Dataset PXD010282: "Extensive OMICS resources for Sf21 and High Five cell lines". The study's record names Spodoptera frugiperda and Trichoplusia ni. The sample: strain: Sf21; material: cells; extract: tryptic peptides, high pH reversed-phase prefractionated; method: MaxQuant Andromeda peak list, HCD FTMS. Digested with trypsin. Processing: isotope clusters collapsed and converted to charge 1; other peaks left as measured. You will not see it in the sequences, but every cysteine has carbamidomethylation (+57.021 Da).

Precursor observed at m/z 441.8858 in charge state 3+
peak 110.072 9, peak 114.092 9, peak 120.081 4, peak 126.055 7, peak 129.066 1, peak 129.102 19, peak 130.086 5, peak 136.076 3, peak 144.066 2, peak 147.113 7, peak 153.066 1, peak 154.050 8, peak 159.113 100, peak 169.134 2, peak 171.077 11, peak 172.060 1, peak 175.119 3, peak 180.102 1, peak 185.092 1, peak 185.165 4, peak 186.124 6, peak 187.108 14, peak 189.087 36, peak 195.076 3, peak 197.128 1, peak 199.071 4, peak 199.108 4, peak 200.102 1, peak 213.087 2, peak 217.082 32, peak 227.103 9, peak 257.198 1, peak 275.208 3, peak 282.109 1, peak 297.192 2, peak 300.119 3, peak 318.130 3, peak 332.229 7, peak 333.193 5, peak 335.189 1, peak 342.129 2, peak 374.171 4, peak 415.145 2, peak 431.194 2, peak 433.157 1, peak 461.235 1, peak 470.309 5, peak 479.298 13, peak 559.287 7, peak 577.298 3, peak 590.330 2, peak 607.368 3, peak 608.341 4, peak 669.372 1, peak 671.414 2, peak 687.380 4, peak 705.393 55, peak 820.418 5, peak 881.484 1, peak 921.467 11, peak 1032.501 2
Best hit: SVSETDPEFGKK
Reliability: 99%
Chemical formula: C57H90N14O22; Mass error: +0.1 ppm; Explained intensity: 81%; Backbone bonds with an ion: 9 of 11; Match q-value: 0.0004; Species: Spodoptera frugiperda; Observed mass: 1322.636 Da; Stretches of unproven order: S1-V2, S3-E4
Fragment ions: y1 (147.113), y2 (275.208), y3 (332.229), y4 (479.298), y5 (608.341), y6 (705.393), y7 (820.418), y8 (921.467), y8++ (461.235), b2 (187.108), y1-H2O (129.102), y1-NH3 (130.086), y2-H2O (257.198), y5-H2O (590.330), y6-H2O (687.380), y9-H2O (1032.501), a2 (159.113), int DP-CO (185.092), int GK (186.124), int SE-CO (189.087), int SE-H2O (199.071), int PE-CO (199.108), int DP (213.087), int SE (217.082), int PE (227.103), int SET-H2O (300.119), int SET (318.130), int FGK (333.193), int DPE (342.129), int PEF (374.171), int PEFG (431.194), int SETD (433.157), int PEFGK (559.287), imm(F) (120.081)